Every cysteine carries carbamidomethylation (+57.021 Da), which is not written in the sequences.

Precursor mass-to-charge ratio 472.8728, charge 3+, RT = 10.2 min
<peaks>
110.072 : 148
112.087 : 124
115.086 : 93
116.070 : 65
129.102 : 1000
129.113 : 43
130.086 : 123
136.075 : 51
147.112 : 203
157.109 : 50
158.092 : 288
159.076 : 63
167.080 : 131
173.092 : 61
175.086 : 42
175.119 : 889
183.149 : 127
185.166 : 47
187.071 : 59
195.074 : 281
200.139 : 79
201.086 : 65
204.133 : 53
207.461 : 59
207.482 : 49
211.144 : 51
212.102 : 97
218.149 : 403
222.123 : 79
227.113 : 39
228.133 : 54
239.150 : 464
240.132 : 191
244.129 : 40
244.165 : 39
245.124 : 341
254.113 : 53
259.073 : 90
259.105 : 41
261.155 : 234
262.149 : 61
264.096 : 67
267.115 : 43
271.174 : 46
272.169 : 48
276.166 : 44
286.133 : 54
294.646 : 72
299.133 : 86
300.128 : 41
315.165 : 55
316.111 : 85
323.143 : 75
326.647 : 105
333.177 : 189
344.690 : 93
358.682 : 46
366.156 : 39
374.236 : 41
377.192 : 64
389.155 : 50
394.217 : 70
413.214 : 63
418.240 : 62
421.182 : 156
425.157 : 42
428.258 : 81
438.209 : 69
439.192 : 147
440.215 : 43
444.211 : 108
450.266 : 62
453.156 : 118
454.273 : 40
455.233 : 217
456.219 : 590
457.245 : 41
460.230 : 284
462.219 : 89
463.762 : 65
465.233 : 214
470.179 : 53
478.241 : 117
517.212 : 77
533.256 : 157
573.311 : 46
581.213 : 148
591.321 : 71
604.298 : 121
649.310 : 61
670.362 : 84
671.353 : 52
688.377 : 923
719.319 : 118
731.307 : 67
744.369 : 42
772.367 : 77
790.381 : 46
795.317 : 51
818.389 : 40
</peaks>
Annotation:
ion	m/z
imm(H)	110.072
y1-H2O	129.102
y1-NH3	130.086
y1	147.112
y2-H2O	200.139
y2	218.149
b2-H2O	259.073
y3-H2O	315.165
y3	333.177
y4-H2O	444.211
b4-H2O	453.156
y4	462.219
y5	533.256
b5-H2O	581.213
y6	604.298
y7	719.319
y8	818.389
Best match: EM(ox)GHQVDAAEDAK
Confidence: 0.99
Modified residues: oxidation on M2
Formula: C56H89N17O24S
Error: -1.5 ppm
Bonds covered: 8 of 12
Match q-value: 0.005
Neutral mass: 1415.597 Da

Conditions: Proteolysis was carried out with trypsin. Instrument used: Q Exactive. Fragmentation used: HCD.